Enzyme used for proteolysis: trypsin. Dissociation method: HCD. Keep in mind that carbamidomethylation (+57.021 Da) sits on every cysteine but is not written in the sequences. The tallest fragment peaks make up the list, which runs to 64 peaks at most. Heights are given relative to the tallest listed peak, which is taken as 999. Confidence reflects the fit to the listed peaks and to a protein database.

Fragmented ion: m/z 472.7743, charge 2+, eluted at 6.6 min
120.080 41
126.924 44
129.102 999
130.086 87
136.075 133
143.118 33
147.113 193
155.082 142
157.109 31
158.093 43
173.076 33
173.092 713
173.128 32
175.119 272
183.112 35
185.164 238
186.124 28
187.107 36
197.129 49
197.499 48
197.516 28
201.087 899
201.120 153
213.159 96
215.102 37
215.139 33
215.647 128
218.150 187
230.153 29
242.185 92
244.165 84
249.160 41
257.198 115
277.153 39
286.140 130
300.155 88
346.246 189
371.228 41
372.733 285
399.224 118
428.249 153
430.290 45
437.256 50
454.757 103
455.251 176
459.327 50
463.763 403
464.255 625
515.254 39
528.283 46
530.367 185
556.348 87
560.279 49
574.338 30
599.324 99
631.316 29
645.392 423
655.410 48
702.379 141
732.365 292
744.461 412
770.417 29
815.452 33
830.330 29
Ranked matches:
1. AEVDAIKKA (confidence 0.99)
Modifications: none | Formula: C41H73N11O14 | Monoisotopic mass: 943.5338 Da | Precursor mass error: +0.2 ppm | Intensity explained: 56% | Bonds covered: 8 of 8 | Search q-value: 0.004 | Neutral mass: 943.534 Da
Fragment ions: [(218.150, "y(2)"), (346.246, "y(3)"), (459.327, "y(4)"), (530.367, "y(5)"), (645.392, "y(6)"), (744.461, "y(7)"), (372.733, "y(7)^2+"), (437.256, "y(8)^2+"), (201.087, "b(2)"), (300.155, "b(3)"), (428.249, "b(8)^2+"), (201.120, "y(2)-NH3"), (173.092, "a(2)"), (463.763, "p-H2O^2+"), (464.255, "p-NH3^2+"), (187.107, "internal VD-CO"), (215.102, "internal VD"), (242.185, "internal IK"), (257.198, "internal KK"), (286.140, "internal VDA"), (399.224, "internal VDAI")]